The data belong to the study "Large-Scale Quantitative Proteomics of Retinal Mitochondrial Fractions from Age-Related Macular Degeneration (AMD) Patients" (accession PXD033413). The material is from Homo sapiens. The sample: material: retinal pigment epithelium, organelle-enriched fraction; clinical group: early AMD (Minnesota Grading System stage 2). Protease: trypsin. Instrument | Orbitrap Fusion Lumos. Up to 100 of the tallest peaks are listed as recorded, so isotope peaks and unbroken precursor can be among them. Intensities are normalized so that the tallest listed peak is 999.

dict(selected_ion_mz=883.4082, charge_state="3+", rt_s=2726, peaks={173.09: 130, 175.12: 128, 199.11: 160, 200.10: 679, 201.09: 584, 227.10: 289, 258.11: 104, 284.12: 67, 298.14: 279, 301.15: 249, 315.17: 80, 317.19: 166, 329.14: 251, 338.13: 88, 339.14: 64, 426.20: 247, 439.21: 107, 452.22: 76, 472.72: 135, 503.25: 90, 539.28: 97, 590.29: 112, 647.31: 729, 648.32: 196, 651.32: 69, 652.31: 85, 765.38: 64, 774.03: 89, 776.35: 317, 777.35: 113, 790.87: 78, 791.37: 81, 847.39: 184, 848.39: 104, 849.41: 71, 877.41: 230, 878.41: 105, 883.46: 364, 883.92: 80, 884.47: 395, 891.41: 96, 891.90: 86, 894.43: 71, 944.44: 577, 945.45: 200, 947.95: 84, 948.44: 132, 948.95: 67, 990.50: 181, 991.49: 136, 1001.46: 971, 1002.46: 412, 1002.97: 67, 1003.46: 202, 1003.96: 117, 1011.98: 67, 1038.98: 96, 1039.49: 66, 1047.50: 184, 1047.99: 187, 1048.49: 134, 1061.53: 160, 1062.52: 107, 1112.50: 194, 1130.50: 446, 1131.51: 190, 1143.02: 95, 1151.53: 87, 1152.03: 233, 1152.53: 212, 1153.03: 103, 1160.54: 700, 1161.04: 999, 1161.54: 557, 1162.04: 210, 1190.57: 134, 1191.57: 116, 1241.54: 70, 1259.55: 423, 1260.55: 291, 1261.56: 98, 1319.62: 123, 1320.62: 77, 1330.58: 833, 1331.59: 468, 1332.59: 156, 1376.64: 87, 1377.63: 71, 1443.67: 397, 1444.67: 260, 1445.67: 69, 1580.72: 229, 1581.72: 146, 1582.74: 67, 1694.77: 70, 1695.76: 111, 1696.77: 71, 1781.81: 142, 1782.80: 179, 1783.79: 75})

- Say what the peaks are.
  y1 +R = 175.12, y3 +AA = 317.19, y5 +GE = 503.25, y6 +S = 590.29, y7 +G = 647.31, y8 +E = 776.35, y9 +A = 847.39, y10 +P = 944.44, y10++ = 472.72, y11 +G = 1001.46, y12 +E = 1130.50, y13 +E = 1259.55, y14 +A = 1330.58, y15 +L = 1443.67, y16 +H = 1580.72, y16++ = 790.87, y17 +N = 1694.77, y18 +S = 1781.81, y18++ = 891.41, y19++ +L = 947.95, y20++ +Q = 1011.98, y21++ +A = 1047.50, y23++ +PE = 1160.54, b3 +GAA = 200.10, b4 +E = 329.14, b5 +P = 426.20, y12-H2O = 1112.50, y13-H2O = 1241.54, y21-NH3++ = 1038.98, y23-H2O++ = 1151.53, y23-NH3++ = 1152.03, b9-H2O = 849.41, b13-NH3++ = 651.32, a4 = 301.15, precursor-H2O+++ = 877.41, internal-AE-CO = 173.09, internal-EP-CO = 199.11, internal-AE = 201.09, internal-EP = 227.10, internal-AEG = 258.11, internal-EGP = 284.12, internal-AEP = 298.14, internal-LSN = 315.17, internal-LSNH = 452.22, internal-PEAQL = 539.28, y7 13C = 648.32, y8 13C = 777.35, y16++ 13C = 791.37, y9 13C = 848.39, y18++ 13C = 891.90, y10 13C = 945.45, y11 13C = 1002.46, y11 13C2 = 1003.46, y21-NH3++ 13C = 1039.49, y21++ 13C = 1047.99, y21++ 13C2 = 1048.49, y12 13C = 1131.51, y23-NH3++ 13C = 1152.53, y23-NH3++ 13C2 = 1153.03, y23++ 13C = 1161.04, y23++ 13C2 = 1161.54, y23++ 13C3 = 1162.04, y13 13C = 1260.55, y13 13C2 = 1261.56, y14 13C = 1331.59, y14 13C2 = 1332.59, y15 13C = 1444.67, y15 13C2 = 1445.67, y16 13C = 1581.72, y16 13C2 = 1582.74, y17 13C = 1695.76, y17 13C2 = 1696.77, y18 13C = 1782.80

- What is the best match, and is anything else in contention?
  GAAEPEAQLSNHLAEEGPAEGSGEAAR (confidence 0.99)

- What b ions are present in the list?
  b3, b4 and b5.

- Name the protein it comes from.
  Chloride intracellular channel protein 6 (CLIC6, Q96NY7), residues 405 to 431.

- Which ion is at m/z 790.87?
  The signal at m/z 790.87 is annotated y16++: the last 16 residues (HLAEEGPAEGSGEAAR), charge 2+.

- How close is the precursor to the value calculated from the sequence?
  The deviation from the calculated m/z of 883.4109 is -3.1 ppm.